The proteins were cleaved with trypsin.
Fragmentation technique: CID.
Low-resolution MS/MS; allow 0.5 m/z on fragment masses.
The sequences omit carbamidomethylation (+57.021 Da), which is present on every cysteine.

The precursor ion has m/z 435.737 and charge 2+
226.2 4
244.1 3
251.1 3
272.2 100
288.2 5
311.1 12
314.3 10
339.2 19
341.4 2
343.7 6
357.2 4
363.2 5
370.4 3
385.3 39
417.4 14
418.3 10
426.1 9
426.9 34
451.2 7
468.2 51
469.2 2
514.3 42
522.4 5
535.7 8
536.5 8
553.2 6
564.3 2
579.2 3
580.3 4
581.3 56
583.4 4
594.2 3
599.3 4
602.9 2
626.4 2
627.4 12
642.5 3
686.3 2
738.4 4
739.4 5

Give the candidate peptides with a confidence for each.
ENIEIPR - very likely

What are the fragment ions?
272.2 → y2
581.3 → b5-H2O
468.2 → b4-H2O
514.3 → y4
385.3 → y3
426.9 → prec-H2O 2+
339.2 → b3-H2O
627.4 → y5
314.3 → y5 2+
357.2 → b3
599.3 → b5
226.2 → b2-H2O
244.1 → b2

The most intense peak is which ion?
The peak at m/z 272.2 belongs to y2, i.e. the last 2 residues (PR), charge 1+.

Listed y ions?
y2, y3, y4 and y5.

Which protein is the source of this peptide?
S-adenosylmethionine decarboxylase proenzyme (speH, O34426), residues 105 to 111.